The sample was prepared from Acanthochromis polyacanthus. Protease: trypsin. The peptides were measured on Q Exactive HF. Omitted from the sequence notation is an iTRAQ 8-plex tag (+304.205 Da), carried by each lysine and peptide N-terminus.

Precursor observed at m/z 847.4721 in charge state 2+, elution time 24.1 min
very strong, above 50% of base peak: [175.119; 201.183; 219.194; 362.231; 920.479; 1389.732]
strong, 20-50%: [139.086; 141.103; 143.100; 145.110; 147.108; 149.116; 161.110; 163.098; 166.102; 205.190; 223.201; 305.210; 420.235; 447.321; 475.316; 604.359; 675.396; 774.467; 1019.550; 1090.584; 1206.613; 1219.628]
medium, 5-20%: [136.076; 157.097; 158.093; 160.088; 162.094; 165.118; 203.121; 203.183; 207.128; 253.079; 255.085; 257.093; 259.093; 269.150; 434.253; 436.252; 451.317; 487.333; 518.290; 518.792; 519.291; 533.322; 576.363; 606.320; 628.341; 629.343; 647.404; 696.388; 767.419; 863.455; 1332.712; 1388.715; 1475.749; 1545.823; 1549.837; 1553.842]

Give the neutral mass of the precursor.
1692.930 Da [(m/z − 1.00728) × 2].

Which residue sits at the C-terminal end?
Arginine (R)

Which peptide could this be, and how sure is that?
GIEAVGGSLSVASSR [secure, 99%]

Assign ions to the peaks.
- 175.119: y1
- 519.291: y5
- 606.320: y6
- 863.455: y9
- 920.479: y10
- 1019.550: y11
- 1090.584: y12
- 1219.628: y13
- 1332.712: y14
- 362.231: b1
- 475.316: b2
- 604.359: b3
- 675.396: b4
- 774.467: b5
- 158.093: y1-NH3
- 447.321: a2
- 576.363: a3
- 647.404: a4
- 305.210: tag ion

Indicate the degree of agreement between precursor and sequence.
The computed m/z is 847.4729; the error is therefore -1.0 ppm.

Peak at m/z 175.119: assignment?
m/z 175.119 = y1; the last residue (R), charge 1+.

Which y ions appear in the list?
y1, y5, y6, y9, y10, y11, y12, y13 and y14.